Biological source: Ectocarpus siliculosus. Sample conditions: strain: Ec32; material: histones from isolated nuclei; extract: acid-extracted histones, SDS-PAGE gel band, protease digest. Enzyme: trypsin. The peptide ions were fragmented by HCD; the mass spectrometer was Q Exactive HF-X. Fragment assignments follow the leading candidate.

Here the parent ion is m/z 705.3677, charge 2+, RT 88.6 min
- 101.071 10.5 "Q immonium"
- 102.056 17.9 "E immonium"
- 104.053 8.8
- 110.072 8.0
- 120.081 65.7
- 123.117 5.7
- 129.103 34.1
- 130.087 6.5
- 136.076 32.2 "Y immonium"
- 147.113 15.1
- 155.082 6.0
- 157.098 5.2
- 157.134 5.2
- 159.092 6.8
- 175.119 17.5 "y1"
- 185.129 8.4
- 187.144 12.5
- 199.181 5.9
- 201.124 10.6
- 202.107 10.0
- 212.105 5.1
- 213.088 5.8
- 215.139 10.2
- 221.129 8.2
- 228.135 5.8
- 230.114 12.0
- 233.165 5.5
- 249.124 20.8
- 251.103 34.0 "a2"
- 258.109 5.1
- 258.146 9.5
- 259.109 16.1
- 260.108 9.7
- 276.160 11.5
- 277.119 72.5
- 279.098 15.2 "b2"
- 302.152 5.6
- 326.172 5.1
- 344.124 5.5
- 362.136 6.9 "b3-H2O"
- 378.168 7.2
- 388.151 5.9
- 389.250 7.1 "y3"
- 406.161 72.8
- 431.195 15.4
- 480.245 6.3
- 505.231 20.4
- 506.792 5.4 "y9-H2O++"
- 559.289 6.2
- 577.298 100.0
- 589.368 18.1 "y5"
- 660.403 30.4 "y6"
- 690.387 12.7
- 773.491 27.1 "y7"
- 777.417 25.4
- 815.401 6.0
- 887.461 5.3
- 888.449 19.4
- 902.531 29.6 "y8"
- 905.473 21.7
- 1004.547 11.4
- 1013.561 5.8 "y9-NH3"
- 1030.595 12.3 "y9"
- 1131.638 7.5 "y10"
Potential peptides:
1. DYTQELASLITR (almost certain, 99%)
PTMs: none
Backbone bonds with an ion: 8 of 11
Protein's organism: Ectocarpus siliculosus
Observed mass: 1408.721 Da
Residues the ladder does not order: D1-Y2, S8-L9, I10-T11